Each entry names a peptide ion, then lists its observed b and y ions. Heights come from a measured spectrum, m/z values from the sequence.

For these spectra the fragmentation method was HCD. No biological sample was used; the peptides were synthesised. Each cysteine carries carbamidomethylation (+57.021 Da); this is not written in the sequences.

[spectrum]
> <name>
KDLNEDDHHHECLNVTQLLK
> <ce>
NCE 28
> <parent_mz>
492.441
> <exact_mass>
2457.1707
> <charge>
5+
[147.113,240] <y1>
[244.129,10] <b2>
[260.197,200] <y2>
[301.697,50] <y5++>
[357.213,40] <b3>
[373.281,260] <y3>
[457.529,20] <b11+++>
[501.340,470] <y4>
[510.872,340] <b12+++>
[548.567,140] <b13+++>
[586.581,1000] <b14+++>
[602.387,340] <y5>
[619.604,90] <b15+++>
[621.268,50] <b10++>
[685.790,100] <b11++>
[701.456,20] <y6>
[715.326,60] <b6>
[765.805,170] <b12++>
[822.347,160] <b13++>
[830.353,60] <b7>
[879.368,480] <b14++>
[967.412,20] <b8>
[1104.470,10] <b9>

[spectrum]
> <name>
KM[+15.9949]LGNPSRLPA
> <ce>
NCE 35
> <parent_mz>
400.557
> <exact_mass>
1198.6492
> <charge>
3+
[187.108,630] <y2>
[195.114,80] <b3++>
[276.138,190] <b2>
[280.647,20] <b5++>
[300.192,50] <y3>
[320.692,920] <y6++>
[389.222,180] <b3>
[446.243,240] <b4>
[450.740,190] <b8++>
[456.293,340] <y4>
[507.282,70] <b9++>
[543.325,1000] <y5>
[560.286,180] <b5>
[640.378,670] <y6>

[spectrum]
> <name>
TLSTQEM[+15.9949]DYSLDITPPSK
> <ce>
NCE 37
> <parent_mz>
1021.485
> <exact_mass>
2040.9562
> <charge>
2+
[147.113,30] <y1>
[215.139,150] <b2>
[234.145,60] <y2>
[302.171,30] <b3>
[331.198,250] <y3>
[428.250,1000] <y4>
[529.298,130] <y5>
[642.382,30] <y6>
[757.409,40] <y7>
[870.493,20] <y8>
[957.525,50] <y9>
[1120.589,20] <y10>
[1235.615,20] <y11>

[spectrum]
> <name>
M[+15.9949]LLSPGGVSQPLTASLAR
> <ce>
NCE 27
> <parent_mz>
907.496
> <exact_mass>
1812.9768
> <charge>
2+
[175.119,40] <y1>
[246.156,30] <y2>
[261.127,340] <b2>
[359.240,20] <y3>
[374.211,410] <b3>
[446.272,80] <y4>
[461.243,310] <b4>
[517.309,50] <y5>
[615.317,10] <b6>
[618.357,60] <y6>
[672.339,20] <b7>
[677.378,570] <y14++>
[720.894,240] <y15++>
[771.407,80] <b8>
[777.436,50] <y16++>
[828.494,390] <y8>
[858.439,30] <b9>
[956.552,80] <y9>
[986.498,60] <b10>
[1043.584,280] <y10>
[1142.653,40] <y11>
[1196.634,10] <b12>
[1199.674,60] <y12>
[1256.696,80] <y13>
[1297.682,20] <b13>
[1353.749,1000] <y14>
[1440.781,370] <y15>
[1553.865,70] <y16>

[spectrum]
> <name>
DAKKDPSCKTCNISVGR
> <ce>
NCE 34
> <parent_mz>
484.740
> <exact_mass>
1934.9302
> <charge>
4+
[175.119,110] <y1>
[187.071,30] <b2>
[209.624,20] <y4++>
[222.134,20] <b4++>
[232.140,130] <y2>
[279.648,90] <b5++>
[315.166,10] <b3>
[331.209,220] <y3>
[371.690,10] <b7++>
[418.241,1000] <y4>
[431.197,20] <b11+++>
[443.261,30] <b4>
[451.705,20] <b8++>
[460.224,80] <y12+++>
[498.566,10] <y13+++>
[506.906,20] <b13+++>
[515.753,10] <b9++>
[531.325,100] <y5>
[535.917,10] <b14+++>
[541.264,30] <y14+++>
[558.288,110] <b5>
[566.277,20] <b10++>
[583.963,50] <y15+++>
[597.790,50] <y10++>
[641.306,30] <y11++>
[646.292,90] <b11++>
[689.832,60] <y12++>
[703.314,120] <b12++>
[747.345,10] <y13++>
[805.398,10] <y7>
[906.446,20] <y8>

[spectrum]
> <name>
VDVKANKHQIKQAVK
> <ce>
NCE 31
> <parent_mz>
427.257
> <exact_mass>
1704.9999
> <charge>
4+
[147.113,350] <y1>
[215.103,180] <b2>
[246.181,80] <y2>
[314.177,30] <b6++>
[317.218,50] <y3>
[317.863,30] <y8+++>
[360.561,20] <y9+++>
[407.761,90] <y7++>
[422.254,40] <y11+++>
[445.277,70] <y4>
[464.953,390] <y12+++>
[476.290,180] <y8++>
[487.616,40] <b13+++>
[497.975,530] <y13+++>
[510.783,20] <b9++>
[513.303,30] <b5>
[536.318,1000] <y14+++>
[540.338,130] <y9++>
[567.325,20] <b10++>
[573.372,70] <y5>
[597.359,90] <y10++>
[631.372,30] <b11++>
[632.878,560] <y11++>
[686.456,80] <y6>
[696.925,340] <y12++>
[730.920,100] <b13++>
[814.515,70] <y7>
[951.573,40] <y8>

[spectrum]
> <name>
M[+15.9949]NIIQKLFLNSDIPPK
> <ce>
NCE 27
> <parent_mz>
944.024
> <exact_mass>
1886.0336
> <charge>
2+
[147.113,79] <y1>
[244.166,132] <y2>
[262.086,105] <b2>
[341.218,1000] <y3>
[375.170,290] <b3>
[454.302,184] <y4>
[488.254,105] <b4>
[656.361,53] <y6>
[717.376,26] <b12++>
[744.407,26] <b6>
[770.404,53] <y7>
[857.491,79] <b7>
[883.488,53] <y8>
[1004.560,79] <b8>
[1030.557,79] <y9>
[1143.641,79] <y10>
[1271.736,79] <y11>
[1399.794,105] <y12>
[1433.746,105] <b12>
[1512.878,53] <y13>
[1546.830,158] <b13>

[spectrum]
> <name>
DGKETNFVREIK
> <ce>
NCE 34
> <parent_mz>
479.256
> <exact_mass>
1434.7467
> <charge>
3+
[147.113,1000] <y1>
[173.056,50] <b2>
[260.197,520] <y2>
[301.151,60] <b3>
[396.242,80] <y6++>
[430.193,110] <b4>
[446.214,20] <b8++>
[453.264,110] <y7++>
[503.788,270] <y8++>
[524.265,120] <b9++>
[545.341,190] <y4>
[568.309,630] <y9++>
[588.786,320] <b10++>
[632.356,110] <y10++>
[644.409,190] <y5>
[645.284,50] <b6>
[660.867,90] <y11++>
[791.477,140] <y6>
[792.352,30] <b7>
[905.520,70] <y7>
[1006.568,50] <y8>
[1176.564,30] <b10>

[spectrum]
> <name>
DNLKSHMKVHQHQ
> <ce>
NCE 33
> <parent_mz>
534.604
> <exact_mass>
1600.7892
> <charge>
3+
[147.076,1000] <y1>
[230.077,1000] <b2>
[275.130,120] <y4++>
[284.135,660] <y2>
[324.664,90] <y5++>
[343.161,120] <b3>
[348.177,120] <b6++>
[388.712,130] <y6++>
[412.194,160] <y3>
[413.697,30] <b7++>
[454.232,290] <y7++>
[477.745,240] <b8++>
[522.761,230] <y8++>
[527.279,210] <b9++>
[549.253,460] <y4>
[558.288,120] <b5>
[566.277,830] <y9++>
[595.809,220] <b10++>
[630.325,830] <y10++>
[648.321,410] <y5>
[659.838,250] <b11++>
[686.867,590] <y11++>
[695.347,270] <b6>
[728.367,600] <b12++>
[776.416,230] <y6>
[826.388,110] <b7>
[907.457,100] <y7>

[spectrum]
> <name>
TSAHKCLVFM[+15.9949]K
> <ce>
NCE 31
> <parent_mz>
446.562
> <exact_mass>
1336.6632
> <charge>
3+
[147.113,590] <y1>
[189.087,350] <b2>
[294.148,500] <y2>
[343.158,50] <b6++>
[397.183,130] <b4>
[399.700,160] <b7++>
[441.217,1000] <y3>
[449.234,50] <b8++>
[471.251,60] <y7++>
[522.768,40] <b9++>
[525.278,140] <b5>
[539.780,580] <y8++>
[540.285,770] <y4>
[575.299,330] <y9++>
[618.815,440] <y10++>
[653.369,220] <y5>
[685.309,120] <b6>
[798.393,120] <b7>
[813.400,250] <y6>
[897.461,40] <b8>
[941.495,400] <y7>